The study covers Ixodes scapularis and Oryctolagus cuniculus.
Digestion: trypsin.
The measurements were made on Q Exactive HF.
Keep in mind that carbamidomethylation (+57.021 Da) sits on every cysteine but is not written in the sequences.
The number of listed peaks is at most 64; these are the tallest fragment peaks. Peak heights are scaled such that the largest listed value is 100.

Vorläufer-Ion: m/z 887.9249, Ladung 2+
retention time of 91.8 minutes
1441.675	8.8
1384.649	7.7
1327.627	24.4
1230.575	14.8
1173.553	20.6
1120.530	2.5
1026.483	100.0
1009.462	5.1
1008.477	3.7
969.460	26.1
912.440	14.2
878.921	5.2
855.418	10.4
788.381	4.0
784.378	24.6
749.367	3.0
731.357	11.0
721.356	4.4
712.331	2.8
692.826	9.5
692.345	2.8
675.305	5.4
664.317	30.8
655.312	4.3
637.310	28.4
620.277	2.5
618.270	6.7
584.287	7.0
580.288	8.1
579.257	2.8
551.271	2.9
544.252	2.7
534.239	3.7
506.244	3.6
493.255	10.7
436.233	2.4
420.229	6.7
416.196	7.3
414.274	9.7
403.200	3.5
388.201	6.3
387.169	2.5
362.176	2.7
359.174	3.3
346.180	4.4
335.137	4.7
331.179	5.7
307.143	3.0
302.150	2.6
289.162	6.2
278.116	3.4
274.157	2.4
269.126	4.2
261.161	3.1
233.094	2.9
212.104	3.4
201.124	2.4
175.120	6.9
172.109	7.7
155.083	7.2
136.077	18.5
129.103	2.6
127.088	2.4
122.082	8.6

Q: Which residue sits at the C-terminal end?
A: Arginine, written R.

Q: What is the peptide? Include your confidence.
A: IGYGGPGFGGGAFGSGFNR, 0.99

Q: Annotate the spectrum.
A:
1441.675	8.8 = y16
1384.649	7.7 = y15
1327.627	24.4 = y14
1230.575	14.8 = y13
1173.553	20.6 = y12
1120.530	2.5 = b13-H2O
1026.483	100.0 = y11
1009.462	5.1 = y11-NH3
1008.477	3.7 = y11-H2O
969.460	26.1 = y10
912.440	14.2 = y9
878.921	5.2 = precursor-H2O(2+)
855.418	10.4 = y8
788.381	4.0 = b9-H2O
784.378	24.6 = y7
749.367	3.0 = b8
731.357	11.0 = b8-H2O
721.356	4.4 = n/a
712.331	2.8 = y16-H2O(2+)
692.826	9.5 = y15(2+)
692.345	2.8 = n/a
675.305	5.4 = n/a
664.317	30.8 = y14(2+)
655.312	4.3 = y14-H2O(2+)
637.310	28.4 = y6
620.277	2.5 = y6-NH3
618.270	6.7 = n/a
584.287	7.0 = b7-H2O
580.288	8.1 = y5
579.257	2.8 = n/a
551.271	2.9 = n/a
544.252	2.7 = n/a
534.239	3.7 = n/a
506.244	3.6 = n/a
493.255	10.7 = y4
436.233	2.4 = y3
420.229	6.7 = n/a
416.196	7.3 = internal-PGFGG
414.274	9.7 = n/a
403.200	3.5 = n/a
388.201	6.3 = n/a
387.169	2.5 = n/a
362.176	2.7 = n/a
359.174	3.3 = internal-GPGF
346.180	4.4 = n/a
335.137	4.7 = internal-GYGG
331.179	5.7 = n/a
307.143	3.0 = n/a
302.150	2.6 = internal-PGF
289.162	6.2 = y2
278.116	3.4 = internal-GYG
274.157	2.4 = n/a
269.126	4.2 = internal-GGPG
261.161	3.1 = n/a
233.094	2.9 = n/a
212.104	3.4 = internal-GGP
201.124	2.4 = n/a
175.120	6.9 = y1
172.109	7.7 = n/a
155.083	7.2 = internal-GP
136.077	18.5 = immonium Y
129.103	2.6 = n/a
127.088	2.4 = internal-GP-CO
122.082	8.6 = n/a

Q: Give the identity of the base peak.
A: m/z 1026.483 is assigned as y11, that is, the last 11 residues (GGGAFGSGFNR), charge 1+.

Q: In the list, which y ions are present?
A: y1, y2, y3, y4, y5, y6, y7, y8, y9, y10, y11, y12, y13, y14, y15 and y16.

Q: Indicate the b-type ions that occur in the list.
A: b8.